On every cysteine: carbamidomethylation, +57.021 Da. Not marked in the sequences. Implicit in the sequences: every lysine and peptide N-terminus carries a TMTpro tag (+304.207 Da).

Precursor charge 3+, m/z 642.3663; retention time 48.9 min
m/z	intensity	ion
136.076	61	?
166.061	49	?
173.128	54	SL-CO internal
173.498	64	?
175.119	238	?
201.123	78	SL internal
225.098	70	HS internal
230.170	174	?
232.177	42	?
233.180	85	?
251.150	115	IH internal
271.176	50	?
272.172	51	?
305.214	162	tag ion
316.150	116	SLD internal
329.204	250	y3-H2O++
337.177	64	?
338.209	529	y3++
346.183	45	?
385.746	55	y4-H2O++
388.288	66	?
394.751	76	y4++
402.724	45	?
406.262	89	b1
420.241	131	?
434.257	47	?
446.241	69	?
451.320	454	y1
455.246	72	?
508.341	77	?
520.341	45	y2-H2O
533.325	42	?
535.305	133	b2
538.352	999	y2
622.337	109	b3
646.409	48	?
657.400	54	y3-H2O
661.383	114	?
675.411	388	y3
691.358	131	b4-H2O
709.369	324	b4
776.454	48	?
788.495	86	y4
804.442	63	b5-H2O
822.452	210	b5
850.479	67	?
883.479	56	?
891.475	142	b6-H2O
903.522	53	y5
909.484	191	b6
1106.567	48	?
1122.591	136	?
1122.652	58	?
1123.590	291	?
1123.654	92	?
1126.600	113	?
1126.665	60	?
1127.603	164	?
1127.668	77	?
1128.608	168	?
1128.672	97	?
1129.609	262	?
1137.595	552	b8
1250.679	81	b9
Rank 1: TESSLSLDIHSK
Conf.: firm, 99%
Mods: only the fixed ones
Calculated monoisotopic mass: 1924.0763 Da
Bonds covered: 11 of 11
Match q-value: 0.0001
Observed mass: 1924.077 Da

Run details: Derived from Rattus norvegicus. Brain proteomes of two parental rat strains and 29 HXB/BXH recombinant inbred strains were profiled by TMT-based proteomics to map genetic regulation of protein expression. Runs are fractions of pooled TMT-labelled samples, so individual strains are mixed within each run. Sample conditions: material: whole brain. enzyme=trypsin. Data were collected with HCD fragmentation on Orbitrap Fusion.